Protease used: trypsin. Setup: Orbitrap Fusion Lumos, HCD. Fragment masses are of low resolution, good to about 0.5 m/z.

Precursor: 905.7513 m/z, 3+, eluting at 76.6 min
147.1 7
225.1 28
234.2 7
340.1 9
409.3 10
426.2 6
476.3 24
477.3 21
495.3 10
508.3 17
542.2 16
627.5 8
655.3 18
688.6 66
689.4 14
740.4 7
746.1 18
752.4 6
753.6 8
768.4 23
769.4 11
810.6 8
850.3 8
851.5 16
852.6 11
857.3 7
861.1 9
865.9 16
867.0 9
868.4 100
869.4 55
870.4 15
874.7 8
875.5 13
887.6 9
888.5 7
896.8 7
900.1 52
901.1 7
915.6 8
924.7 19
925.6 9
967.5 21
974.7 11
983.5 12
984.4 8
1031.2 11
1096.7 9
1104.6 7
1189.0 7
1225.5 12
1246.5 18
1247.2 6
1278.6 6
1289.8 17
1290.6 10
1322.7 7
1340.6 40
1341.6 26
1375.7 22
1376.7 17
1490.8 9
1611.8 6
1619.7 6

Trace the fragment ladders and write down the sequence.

In neutral form, the 3+ precursor at m/z 905.7513 has a mass of 2714.232 Da.

y series, read from the C-terminus, starting from water plus a proton (19.018):
y1 147.1: +128.1 = K/Q
y2 234.2: +87.1 = S
y 495.3: +261.1 = perhaps C(+57.02) + T, or F + N, or M(+15.99) + N (order unknown)
y 868.4: +373.1 = an unread stretch
y 967.5: +99.1 = V
y 1104.6: +137.1 = H
y 1278.6: +174.0 = a mass that would fit S + S
y 1375.7: +97.1 = P
y 1490.8: +115.1 = D
y 1619.7: +128.9 = E
Gap from the last y ion to MH+: 1095.5 = an unread stretch

Start at 1.007 (a proton) and follow the b series from the N-terminus:
b2 225.1: +224.1 = perhaps H + S (order unknown)
b3 340.1: +115.0 = D
b5 542.2: +202.1 = perhaps A + M, or D + S, or T + T (order unknown)
b6 655.3: +113.1 = L/I
b7 768.4: +113.1 = L/I
b9 983.5: +215.1 = perhaps K/Q + S, or N + T (order unknown)
b10 1096.7: +113.2 = L/I
b11 1225.5: +128.8 = E
b12 1340.6: +115.1 = D
b 1611.8: +271.2 = perhaps D + R (order unknown)

Result: <224.1>D<202.1>LL<215.1>LEDP<174.0>HV<373.1><261.1>S(K/Q), incomplete where a mass is shown. L stands for leucine or isoleucine, which have the same mass.

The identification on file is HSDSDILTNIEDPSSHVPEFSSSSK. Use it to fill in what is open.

224.1 Da is HS, whose residues add up to 224.091.
202.1 Da is SD, whose residues add up to 202.059.
215.1 Da is TN, whose residues add up to 215.091.
174.0 Da is SS, whose residues add up to 174.064.
373.1 Da is PEF, whose residues add up to 373.164.
261.1 Da is SSS, whose residues add up to 261.096.
Its calculated mass is 2714.231 Da, and the precursor gives 2714.232.

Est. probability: 99%
Marked peaks: y(8) (868.4); y(13)^2 (688.6); parent-18^3 (900.1); b(12) (1340.6); b(2) (225.1); b(12) iso1 (1341.6); b(7) (768.4); y(13) (1375.7); y(9) (967.5); b(17)^2 (924.7); b(6) (655.3); y(23)^2 (1246.5); y(14)^2 (746.1); y(13) iso1 (1376.7); y(24)^2 (1289.8); b(16)-18^2 (865.9); b(5) (542.2); b(9) (983.5); b(11) (1225.5); b(7) iso1 (769.4); y(18)^2 (974.7); y(19)^2 (1031.2); y(5) (495.3); b(10) (1096.7); y(14) (1490.8); b(3) (340.1); b(16)^2 (874.7); b(17)-18^2 or y(17)-17^2 (915.6); y(15)^2 (810.6); b(9) iso1 (984.4); y(8)-18 (850.3); y(10) (1104.6); y(1) (147.1); y(2) (234.2); b(12)-18 (1322.7); b(24)^3 (857.3); a(7) (740.4); b(15) (1611.8); y(15) (1619.7); y(12) (1278.6)